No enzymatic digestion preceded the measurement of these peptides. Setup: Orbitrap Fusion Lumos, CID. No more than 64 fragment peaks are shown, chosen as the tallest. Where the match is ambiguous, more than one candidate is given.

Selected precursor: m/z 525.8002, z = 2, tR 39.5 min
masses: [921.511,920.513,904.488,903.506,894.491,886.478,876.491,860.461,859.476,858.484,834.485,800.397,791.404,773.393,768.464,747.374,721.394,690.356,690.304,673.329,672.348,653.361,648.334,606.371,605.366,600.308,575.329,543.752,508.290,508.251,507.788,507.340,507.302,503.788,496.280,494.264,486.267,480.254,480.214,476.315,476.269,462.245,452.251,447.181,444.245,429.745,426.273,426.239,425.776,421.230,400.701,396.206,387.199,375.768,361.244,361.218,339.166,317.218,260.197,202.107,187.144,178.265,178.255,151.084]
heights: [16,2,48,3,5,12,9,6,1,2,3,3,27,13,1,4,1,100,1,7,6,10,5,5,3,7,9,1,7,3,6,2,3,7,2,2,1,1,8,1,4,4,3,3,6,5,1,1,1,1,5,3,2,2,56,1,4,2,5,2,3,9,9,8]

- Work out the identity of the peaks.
  260.197 -> y2 +LK; 361.244 -> y3 +T; 476.269 -> y4 +D; 894.491 -> y8; 462.245 -> b4; 575.329 -> b5 +L; 690.356 -> b6 +D; 791.404 -> b7 +T; 396.206 -> b7++; 904.488 -> b8 +L; 672.348 -> b6-H2O; 673.329 -> b6-NH3; 773.393 -> b7-H2O; 387.199 -> b7-H2O++; 886.478 -> b8-H2O; 876.491 -> a8

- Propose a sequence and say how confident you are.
  RTGFLDTLK (high)